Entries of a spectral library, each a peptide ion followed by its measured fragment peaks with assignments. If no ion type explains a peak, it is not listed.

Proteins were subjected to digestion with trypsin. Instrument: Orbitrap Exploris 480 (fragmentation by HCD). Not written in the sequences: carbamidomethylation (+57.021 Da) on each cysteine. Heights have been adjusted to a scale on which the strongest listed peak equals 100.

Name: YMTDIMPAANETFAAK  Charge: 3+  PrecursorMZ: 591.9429
102.055 | 24.80 imm. E
104.053 | 88.06 imm. M
120.081 | 98.75 imm. F
129.102 | 100.00 y1-H2O
130.086 | 27.58 y1-NH3
136.076 | 62.40 imm. Y
147.113 | 60.89 y1
200.139 | 28.89 y2-H2O
201.123 | 20.69 y2-NH3
218.150 | 21.65 y2
267.116 | 31.41 a2
330.166 | 23.72 int TDI
510.261 | 43.14 y10 2+
511.185 | 21.74 b4
624.266 | 22.93 b5
780.386 | 30.66 y7
851.424 | 39.57 y8
922.461 | 28.72 y9
1019.514 | 54.33 y10
Confidence: 0.99

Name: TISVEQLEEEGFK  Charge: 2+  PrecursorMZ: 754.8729
120.081 | 24.97 imm. F
129.102 | 29.25 y1-H2O
130.086 | 10.36 y1-NH3
147.112 | 30.58 y1
187.144 | 100.00 a2
215.139 | 32.35 b2
284.160 | 14.90 b3-H2O
302.172 | 11.31 b3
738.328 | 14.96 y6
746.366 | 14.25 parent-NH3 2+
851.413 | 13.93 y7
1108.514 | 29.69 y9
1294.615 | 47.89 y11
Confidence: 0.99

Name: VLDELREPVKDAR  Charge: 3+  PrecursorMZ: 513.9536
175.119 | 13.71 y1
185.164 | 43.58 a2
213.159 | 10.83 b2
246.156 | 42.16 y2
440.250 | 35.16 int PVKD
542.317 | 9.33 y9 2+
606.836 | 11.68 y10 2+
655.842 | 6.39 y11-NH3 2+
664.351 | 100.00 y11 2+
720.893 | 68.00 y12 2+
1195.636 | 6.08 y10-NH3
Confidence: 0.99